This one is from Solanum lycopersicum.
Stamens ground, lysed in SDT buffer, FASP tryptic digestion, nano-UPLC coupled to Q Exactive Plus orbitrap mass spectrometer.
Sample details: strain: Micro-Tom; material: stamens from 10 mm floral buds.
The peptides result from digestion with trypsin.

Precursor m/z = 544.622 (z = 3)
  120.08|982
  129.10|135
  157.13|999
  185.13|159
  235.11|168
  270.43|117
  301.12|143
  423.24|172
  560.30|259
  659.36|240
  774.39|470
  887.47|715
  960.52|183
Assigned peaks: y3 423.24, y4 560.30, y5 659.36, y6 774.39, y7 887.47, b2 185.13, a2 157.13, internal DGQ 301.12, imm F 120.08
Putative IDs: {"ALFDGQLLDVHFTR": "highly likely, 90%"}
PTMs: none
Elemental formula: C75H114N20O21
Bond coverage: 6 of 13